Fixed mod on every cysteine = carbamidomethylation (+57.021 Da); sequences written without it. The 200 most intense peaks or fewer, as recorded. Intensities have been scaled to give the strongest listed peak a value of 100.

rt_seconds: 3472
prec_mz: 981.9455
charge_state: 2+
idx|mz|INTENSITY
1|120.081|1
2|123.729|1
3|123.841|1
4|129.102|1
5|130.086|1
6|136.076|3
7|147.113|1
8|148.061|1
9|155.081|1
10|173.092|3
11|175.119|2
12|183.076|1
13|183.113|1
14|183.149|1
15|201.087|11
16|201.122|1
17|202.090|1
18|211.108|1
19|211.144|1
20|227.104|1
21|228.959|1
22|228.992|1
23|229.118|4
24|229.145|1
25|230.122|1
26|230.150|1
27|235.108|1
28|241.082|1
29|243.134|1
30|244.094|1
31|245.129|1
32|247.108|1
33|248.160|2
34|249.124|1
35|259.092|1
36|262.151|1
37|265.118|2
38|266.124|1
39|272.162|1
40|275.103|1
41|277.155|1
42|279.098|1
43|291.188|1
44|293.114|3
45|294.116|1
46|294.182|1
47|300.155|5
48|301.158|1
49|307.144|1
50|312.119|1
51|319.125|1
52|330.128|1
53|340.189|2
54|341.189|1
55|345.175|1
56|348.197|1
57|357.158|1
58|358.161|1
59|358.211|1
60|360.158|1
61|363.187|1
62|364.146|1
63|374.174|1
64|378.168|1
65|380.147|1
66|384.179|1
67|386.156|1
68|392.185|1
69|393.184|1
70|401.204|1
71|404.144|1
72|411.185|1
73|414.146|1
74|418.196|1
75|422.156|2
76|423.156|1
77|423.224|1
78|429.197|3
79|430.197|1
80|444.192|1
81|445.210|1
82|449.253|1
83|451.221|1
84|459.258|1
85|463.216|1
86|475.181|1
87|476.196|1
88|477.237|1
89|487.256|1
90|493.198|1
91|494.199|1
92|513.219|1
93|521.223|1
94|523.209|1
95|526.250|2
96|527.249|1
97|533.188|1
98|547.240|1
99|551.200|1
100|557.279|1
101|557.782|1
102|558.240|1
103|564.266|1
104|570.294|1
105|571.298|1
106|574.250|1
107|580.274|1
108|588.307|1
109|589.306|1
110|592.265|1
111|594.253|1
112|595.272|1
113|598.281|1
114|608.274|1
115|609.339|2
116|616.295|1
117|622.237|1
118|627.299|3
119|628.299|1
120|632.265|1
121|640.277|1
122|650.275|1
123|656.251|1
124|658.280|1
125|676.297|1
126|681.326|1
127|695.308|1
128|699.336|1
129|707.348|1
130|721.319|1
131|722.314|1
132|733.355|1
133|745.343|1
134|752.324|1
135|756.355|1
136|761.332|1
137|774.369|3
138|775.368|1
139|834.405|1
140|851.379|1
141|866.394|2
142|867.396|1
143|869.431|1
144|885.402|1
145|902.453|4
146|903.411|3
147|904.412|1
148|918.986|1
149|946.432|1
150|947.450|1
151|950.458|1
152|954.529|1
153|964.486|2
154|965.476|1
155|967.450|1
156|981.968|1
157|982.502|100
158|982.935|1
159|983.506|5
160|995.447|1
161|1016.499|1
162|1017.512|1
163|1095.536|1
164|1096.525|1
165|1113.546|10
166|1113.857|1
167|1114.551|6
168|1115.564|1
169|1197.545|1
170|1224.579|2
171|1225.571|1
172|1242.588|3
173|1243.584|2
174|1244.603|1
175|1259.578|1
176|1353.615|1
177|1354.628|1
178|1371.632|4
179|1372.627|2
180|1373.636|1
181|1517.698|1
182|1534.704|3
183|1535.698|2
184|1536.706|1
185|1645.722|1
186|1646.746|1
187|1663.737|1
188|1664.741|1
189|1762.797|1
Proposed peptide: not identified
Precursor neutral mass: 1961.876 Da

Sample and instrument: The sample: organism: Metallosphaera javensis; material: whole cells; treatment: none (host monoculture). The proteins had been digested by trypsin. Fragmentation was carried out by HCD, with Orbitrap Exploris 480 as the instrument.